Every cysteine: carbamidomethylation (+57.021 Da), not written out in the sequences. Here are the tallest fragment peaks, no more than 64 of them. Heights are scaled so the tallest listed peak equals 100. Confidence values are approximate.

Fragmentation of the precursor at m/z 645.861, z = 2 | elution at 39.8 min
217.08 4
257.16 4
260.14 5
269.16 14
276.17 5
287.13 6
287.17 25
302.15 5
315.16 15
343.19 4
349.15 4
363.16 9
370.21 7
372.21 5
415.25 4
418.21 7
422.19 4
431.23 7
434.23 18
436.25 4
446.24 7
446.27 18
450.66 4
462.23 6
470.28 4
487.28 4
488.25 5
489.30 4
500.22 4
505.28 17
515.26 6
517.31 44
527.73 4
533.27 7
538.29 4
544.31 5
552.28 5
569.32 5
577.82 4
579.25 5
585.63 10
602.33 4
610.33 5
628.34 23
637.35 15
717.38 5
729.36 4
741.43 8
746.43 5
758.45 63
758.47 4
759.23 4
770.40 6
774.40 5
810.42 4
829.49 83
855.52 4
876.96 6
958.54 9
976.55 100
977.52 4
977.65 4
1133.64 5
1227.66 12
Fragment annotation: y2+ 276.17, y4+ 446.27, y5+ 517.31, y7+ 758.45, y8+ 829.49, y8++ 415.25, y9+ 976.55, b4+ 315.16, b5+ 462.23, b6+ 533.27, b8+ 774.40, y7-NH3+ 741.43, y9-H2O+ 958.54, b6-H2O+ 515.26, b7-H2O+ 628.34, a4+ 287.17, a6+ 505.28, p-NH3++ 637.35, internal LQAG 370.21
Peptide call: GTGVFALQAGLTR
Conf.: almost certain
Modified residues: none | Chemical formula: C57H95N17O17 | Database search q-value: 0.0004 | Species: Caulobacter vibrioides | Observed mass: 1289.707 Da | Order not shown by the fragments: G1-V4, L7-Q8, G10-L11, T12-R13

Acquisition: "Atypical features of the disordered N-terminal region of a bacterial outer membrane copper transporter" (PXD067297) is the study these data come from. The sample analysed here came from Caulobacter vibrioides NA1000. Experimental condition: strain: NA1000; medium: PYE. enzyme=trypsin. Instrument = timsTOF Pro.